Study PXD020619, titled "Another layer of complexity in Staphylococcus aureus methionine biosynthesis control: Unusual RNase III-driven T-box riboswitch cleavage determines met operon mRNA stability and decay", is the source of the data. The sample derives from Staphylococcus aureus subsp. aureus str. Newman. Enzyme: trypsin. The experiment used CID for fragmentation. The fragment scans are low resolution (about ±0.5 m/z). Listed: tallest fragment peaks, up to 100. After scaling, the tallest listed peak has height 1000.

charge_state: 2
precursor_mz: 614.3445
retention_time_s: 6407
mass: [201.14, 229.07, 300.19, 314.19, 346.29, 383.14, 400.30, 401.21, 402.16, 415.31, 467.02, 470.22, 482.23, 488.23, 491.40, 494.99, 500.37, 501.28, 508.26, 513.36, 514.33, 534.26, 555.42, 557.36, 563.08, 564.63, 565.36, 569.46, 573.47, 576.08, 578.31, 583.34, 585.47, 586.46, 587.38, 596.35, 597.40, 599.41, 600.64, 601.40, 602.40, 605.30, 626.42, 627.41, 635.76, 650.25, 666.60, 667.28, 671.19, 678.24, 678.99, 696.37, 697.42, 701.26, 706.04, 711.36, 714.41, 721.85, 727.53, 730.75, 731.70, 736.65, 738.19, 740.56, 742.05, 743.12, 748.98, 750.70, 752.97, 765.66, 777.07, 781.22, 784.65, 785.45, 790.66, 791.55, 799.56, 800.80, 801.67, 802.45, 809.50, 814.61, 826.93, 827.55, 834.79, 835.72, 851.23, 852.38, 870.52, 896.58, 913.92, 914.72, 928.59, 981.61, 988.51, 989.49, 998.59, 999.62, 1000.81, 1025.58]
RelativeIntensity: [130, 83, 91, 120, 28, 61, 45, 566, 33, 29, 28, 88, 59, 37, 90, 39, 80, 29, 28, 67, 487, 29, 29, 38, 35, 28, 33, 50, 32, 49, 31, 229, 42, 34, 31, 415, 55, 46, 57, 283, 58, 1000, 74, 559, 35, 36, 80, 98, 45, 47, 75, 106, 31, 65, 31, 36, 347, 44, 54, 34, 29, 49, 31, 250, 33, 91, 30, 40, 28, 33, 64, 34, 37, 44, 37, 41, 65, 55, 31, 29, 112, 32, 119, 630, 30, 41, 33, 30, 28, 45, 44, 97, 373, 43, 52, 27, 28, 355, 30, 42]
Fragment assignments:
mz,ion
201.14,a2+
229.07,b2+
300.19,b3+
314.19,y2+
401.21,y3+ or b4+
470.22,b5-H2O+
488.23,b5+
491.40,y9-H2O++
514.33,y4+
583.34,b6-H2O+
601.40,b6+
602.40,b6+ M+1
605.30,precursor-H2O++
627.41,y5+
696.37,b7-H2O+
697.42,b7-H2O+ M+1
714.41,b7+
740.56,y6+
809.50,b8-H2O+ or y7-H2O+
827.55,y7+
896.58,b9-H2O+
914.72,b9+
928.59,y8+
981.61,y9-H2O+
999.62,y9+
1000.81,y9+ M+1
1025.58,b10-H2O+
Putative peptide: DLATSLIISER[+10.0083] (prob. 0.99)
Modifications: a heavy SILAC label on R11 | Elemental formula: C46[13C]6H92N10[15N]4O19 | Calculated monoisotopic mass: 1226.6746 Da | Mass error: -0.1 ppm